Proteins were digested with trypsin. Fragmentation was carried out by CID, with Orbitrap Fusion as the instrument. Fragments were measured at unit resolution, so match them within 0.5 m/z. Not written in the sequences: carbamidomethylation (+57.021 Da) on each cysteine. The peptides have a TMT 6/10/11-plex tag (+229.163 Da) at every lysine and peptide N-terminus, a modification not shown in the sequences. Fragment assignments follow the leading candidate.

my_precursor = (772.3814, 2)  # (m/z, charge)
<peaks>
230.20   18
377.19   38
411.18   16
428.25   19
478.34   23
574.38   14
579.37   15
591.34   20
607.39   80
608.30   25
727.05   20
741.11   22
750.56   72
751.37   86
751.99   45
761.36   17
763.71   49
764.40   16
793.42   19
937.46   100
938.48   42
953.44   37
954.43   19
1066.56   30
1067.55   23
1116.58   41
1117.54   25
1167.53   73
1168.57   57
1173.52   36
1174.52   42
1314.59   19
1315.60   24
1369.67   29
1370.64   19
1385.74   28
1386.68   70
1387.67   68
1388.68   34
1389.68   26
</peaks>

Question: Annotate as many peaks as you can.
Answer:
  377.19 b1
  411.18 y4-NH3
  428.25 y4
  478.34 b2
  574.38 y5-NH3
  579.37 a3
  591.34 y5
  607.39 b3
  608.30 b3 isotope
  751.37 y6
  763.71 precursor-H2O^2
  793.42 b4
  937.46 y7
  938.48 y7 isotope
  953.44 b5
  954.43 b5 isotope
  1066.56 y8
  1067.55 y8 isotope
  1116.58 b6
  1117.54 b6 isotope
  1167.53 y9
  1168.57 y9 isotope
  1173.52 b7
  1369.67 b9
  1370.64 b9 isotope

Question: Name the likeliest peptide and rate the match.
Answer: FTEWCYGPVR
Probability: 0.99

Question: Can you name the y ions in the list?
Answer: y4, y5, y6, y7, y8 and y9.

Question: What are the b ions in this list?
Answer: b1, b2, b3, b4, b5, b6, b7 and b9.

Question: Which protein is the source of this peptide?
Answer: Transient receptor potential cation channel subfamily V member 2 (TRPV2, Q9Y5S1), residues 328 to 337.